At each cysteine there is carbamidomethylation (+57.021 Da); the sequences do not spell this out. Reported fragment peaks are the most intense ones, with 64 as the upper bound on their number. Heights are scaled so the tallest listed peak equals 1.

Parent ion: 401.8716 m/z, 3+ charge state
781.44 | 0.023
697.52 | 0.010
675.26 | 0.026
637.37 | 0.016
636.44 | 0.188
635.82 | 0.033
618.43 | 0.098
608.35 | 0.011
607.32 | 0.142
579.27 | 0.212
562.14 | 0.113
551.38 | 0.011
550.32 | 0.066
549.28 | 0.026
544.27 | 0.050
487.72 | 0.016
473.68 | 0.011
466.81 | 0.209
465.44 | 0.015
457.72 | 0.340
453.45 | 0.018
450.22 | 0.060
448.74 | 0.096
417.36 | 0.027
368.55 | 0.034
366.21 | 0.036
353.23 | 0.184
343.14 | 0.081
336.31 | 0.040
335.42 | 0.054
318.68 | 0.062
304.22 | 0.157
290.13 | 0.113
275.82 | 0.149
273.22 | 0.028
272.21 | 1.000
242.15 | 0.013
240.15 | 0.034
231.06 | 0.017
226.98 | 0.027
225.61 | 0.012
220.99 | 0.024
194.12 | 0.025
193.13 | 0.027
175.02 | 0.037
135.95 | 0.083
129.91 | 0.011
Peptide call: EKLPEGYDPR
Match confidence: 99%
Mods: none; Molecular formula: C53H82N14O18; Monoisotopic mass: 1202.5932 Da; Error: -0.2 ppm; Explained intensity: 79%; Backbone bonds with an ion: 6 of 9; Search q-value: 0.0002; Source protein: Methyl-accepting chemotaxis protein McpB (mcpB, P39215); Neutral mass: 1202.593 Da
Peaks accounted for: Y immonium at 135.95, y1 at 175.02, b2-H2O at 240.15, y2 at 272.21, y4^2+ at 275.82, b5-H2O^2+ at 290.13, y5^2+ at 304.22, b6-H2O^2+ at 318.68, a3 at 343.14, b3-H2O or y9-H2O^3+ at 353.23, y6^2+ at 368.55, y7^2+ at 417.36, b4-H2O at 450.22, b8-H2O^2+ at 457.72, b8^2+ at 466.81, y4 at 550.32, y4 iso1 at 551.38, b5-H2O at 579.27, y5 at 607.32, y5 iso1 at 608.35, b6-H2O at 636.44

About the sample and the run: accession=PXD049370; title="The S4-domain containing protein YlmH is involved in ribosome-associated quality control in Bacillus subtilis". Sample from Bacillus subtilis subsp. subtilis str. 168. Sample details: strain: 168; material: cells; medium: LB; extract: anti-FLAG affinity pull-down, in-gel tryptic digest. Protein digestion was performed with trypsin. For these measurements the instrument was Q Exactive Plus. MS2 resolution: low (0.5 m/z tolerance).